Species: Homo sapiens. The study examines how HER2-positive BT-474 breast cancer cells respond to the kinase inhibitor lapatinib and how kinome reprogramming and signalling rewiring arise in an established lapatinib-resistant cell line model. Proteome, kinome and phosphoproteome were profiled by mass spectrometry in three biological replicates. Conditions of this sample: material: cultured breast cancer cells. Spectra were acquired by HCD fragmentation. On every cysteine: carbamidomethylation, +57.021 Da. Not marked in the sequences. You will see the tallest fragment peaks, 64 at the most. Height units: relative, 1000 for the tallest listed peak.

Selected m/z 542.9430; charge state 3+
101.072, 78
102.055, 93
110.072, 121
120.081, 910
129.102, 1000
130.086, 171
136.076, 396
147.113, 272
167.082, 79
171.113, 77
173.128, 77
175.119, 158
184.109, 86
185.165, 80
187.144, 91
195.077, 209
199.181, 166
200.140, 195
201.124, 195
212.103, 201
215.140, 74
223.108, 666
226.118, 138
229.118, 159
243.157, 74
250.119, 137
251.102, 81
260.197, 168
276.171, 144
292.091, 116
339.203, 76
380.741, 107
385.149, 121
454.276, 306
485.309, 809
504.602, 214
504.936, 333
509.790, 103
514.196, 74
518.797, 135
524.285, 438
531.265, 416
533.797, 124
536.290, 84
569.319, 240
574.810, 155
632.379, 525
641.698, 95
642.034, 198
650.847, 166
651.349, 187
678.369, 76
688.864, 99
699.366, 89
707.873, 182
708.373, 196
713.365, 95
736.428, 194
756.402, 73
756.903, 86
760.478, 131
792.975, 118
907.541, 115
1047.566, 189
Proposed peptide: NPN[Deamidated]YTEFKFPQIK - fair, 80%; N[Deamidated]PNYTEFKFPQIK - speculative, 15%
Neutral mass: 1625.807 Da
Interpreted peaks for the leading candidate: y_1 (147.113) | y_2 (260.197) | y_4 (485.309) | y_4 2+ (243.157) | y_5 (632.379) | y_6 (760.478) | y_6 2+ (380.741) | y_7 (907.541) | y_7 2+ (454.276) | y_8 2+ (518.797) | y_9 2+ (569.319) | y_10 2+ (650.847) | y_11 2+ (708.373) | b_2 (212.103) | y_1-H2O (129.102) | y_1-NH3 (130.086) | y_8-H2O 2+ (509.790) | y_11-H2O 2+ (699.366) | b_2-NH3 (195.077) | a_2 (184.109) | internal PQ (226.118) | internal FK (276.171) | internal PQI (339.203) | immonium Q (101.072) | immonium E (102.055) | immonium F (120.081) | immonium Y (136.076) | y_10 2+ iso1 (651.349)